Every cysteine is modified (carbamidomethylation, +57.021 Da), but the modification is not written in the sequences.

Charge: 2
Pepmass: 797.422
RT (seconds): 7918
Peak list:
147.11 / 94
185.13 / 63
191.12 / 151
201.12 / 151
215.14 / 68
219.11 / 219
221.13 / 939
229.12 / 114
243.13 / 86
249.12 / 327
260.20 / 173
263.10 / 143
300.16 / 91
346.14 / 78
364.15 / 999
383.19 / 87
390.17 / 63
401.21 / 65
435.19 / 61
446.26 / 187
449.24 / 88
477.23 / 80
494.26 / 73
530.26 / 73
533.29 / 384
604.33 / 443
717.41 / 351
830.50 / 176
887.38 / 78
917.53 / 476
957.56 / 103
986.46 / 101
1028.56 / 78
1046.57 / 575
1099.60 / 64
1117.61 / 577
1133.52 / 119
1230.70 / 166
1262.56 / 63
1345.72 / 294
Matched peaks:
  147.11 y1 +K
  260.20 y2 +L
  446.26 y4 +GE
  533.29 y5 +S
  604.33 y6 +A
  717.41 y7 +L
  830.50 y8 +L
  917.53 y9 +S
  1046.57 y10 +E
  1117.61 y11 +A
  1230.70 y12 +L
  1345.72 y13 +D
  249.12 b2 +TF
  364.15 b3 +D
  477.23 b4 +L
  1028.56 y10-H2O
  1099.60 y11-H2O
  346.14 b3-H2O
  530.26 b5-H2O
  221.13 a2
  449.24 a4
  185.13 int LA
  201.12 int SL
  215.14 int EL-CO
  229.12 int DL
  243.13 int EL
  263.10 int FD
  300.16 int DLA
  401.21 int LAES
Top candidate: TFDLAESLLASGELK - 99%
Calculated mass: 1592.8298 Da | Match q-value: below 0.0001 | Source protein: Branched-chain amino acid aminotransferase (ilvE, Q6MMA2) | Protein's organism: Bdellovibrio bacteriovorus | Order not shown by the fragments: T1-F2, G12-E13

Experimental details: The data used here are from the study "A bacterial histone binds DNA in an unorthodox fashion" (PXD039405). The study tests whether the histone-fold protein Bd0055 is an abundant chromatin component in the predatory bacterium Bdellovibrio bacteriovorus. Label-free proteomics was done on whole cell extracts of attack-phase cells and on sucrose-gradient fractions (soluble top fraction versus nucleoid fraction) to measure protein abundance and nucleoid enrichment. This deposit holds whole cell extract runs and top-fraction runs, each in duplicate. Digestion enzyme: trypsin. The peptide ions were fragmented by HCD.